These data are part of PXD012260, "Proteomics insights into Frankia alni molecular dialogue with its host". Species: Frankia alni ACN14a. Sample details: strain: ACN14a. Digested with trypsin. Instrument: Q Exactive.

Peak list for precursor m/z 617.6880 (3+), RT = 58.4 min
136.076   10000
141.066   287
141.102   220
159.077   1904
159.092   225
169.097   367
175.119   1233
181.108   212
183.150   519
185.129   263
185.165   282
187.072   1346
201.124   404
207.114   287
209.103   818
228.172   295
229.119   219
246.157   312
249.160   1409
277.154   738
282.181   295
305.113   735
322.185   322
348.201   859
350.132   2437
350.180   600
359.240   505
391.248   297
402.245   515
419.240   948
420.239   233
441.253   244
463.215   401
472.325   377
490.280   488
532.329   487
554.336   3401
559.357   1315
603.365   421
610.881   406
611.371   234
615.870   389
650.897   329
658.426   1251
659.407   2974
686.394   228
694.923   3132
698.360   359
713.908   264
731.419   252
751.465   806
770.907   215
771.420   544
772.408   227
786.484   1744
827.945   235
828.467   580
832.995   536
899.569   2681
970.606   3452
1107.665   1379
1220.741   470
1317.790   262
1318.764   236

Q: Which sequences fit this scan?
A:
1. DAYLAPLHALQVSLLAR, 99%

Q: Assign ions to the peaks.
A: 136.076 imm. Y, 141.102 int(AP-28), 159.077 a2, 169.097 int(AP), 175.119 y1, 181.108 int(HA-28), 185.129 int(LA), 187.072 b2, 201.124 int(SL), 209.103 int(HA), 246.157 y2, 249.160 int(YL-28), 277.154 int(YL), 282.181 int(LAP), 322.185 int(LHA), 348.201 int(PLH), 350.132 b3, 359.240 y3, 419.240 int(APLH), 463.215 b4, 472.325 y4, 554.336 y10(2+), 559.357 y5, 610.881 y11(2+), 650.897 y12-17(2+), 658.426 y6, 659.407 y12(2+), 694.923 y13(2+), 751.465 y14(2+), 786.484 y7, 832.995 y15(2+), 899.569 y8, 970.606 y9, 1107.665 y10, 1220.741 y11, 1317.790 y12